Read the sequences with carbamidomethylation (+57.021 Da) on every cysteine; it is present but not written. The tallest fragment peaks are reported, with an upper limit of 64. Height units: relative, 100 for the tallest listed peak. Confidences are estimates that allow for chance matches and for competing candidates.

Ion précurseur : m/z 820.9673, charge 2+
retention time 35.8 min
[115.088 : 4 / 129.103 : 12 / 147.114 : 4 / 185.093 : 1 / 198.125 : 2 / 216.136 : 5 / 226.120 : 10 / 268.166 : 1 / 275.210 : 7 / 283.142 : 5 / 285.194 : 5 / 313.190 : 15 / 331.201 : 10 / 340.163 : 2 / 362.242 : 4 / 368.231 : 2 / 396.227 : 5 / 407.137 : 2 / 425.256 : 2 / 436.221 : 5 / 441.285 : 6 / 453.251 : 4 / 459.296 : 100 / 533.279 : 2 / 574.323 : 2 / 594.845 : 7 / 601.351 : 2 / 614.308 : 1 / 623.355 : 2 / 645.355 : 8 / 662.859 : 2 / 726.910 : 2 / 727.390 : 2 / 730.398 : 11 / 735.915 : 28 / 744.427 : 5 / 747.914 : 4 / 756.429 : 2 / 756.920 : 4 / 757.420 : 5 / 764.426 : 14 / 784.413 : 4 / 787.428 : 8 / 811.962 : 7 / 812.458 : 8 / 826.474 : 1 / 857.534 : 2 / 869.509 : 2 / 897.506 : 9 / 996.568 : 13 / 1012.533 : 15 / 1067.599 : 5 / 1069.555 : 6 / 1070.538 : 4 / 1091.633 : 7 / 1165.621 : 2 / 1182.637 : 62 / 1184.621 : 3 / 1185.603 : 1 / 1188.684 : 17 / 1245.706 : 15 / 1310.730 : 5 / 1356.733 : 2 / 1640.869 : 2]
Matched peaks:
mz,ion
147.11,y1 +K
275.21,y2 +K
362.24,y3 +S
459.30,y4 +P
574.32,y5 +D
645.36,y6 +A
744.43,y7 +V
1091.63,y10 +PHL
1188.68,y11 +P
594.85,y11++
1245.71,y12 +G
623.36,y12++
735.92,y14++ +PQ
764.43,y15++ +G
268.17,b3 +LGP
396.23,b4 +Q
453.25,b5 +G
784.41,b8 +PPH
897.51,b9 +L
996.57,b10 +V
1067.60,b11 +A
1182.64,b12 +D
747.91,b15++ +PSK
129.10,y1-H2O
441.29,y4-H2O
1356.73,y13-NH3
726.91,y14-H2O++
436.22,b5-NH3
533.28,b6-NH3
1165.62,b12-NH3
368.23,a4
425.26,a5
869.51,a9
811.96,p-H2O++
812.46,p-NH3++
185.09,internal PS
198.13,internal PQ-CO
216.14,internal SK
226.12,internal PQ
283.14,internal GPQ
313.19,internal PSK
340.16,internal GPQG
614.31,internal PQGPPH
Possible sequences:
1. LGPQGPPHLVADPSKK	99%
Theoretical neutral mass: 1639.9046 Da; Cleavages seen: 14 of 15; Protein: Gastrin (GAST, P01350); Residues: 60-75; Species: Homo sapiens; Observed mass: 1639.920 Da

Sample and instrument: Sample source (organism): Homo sapiens. Fragmentation was done with HCD.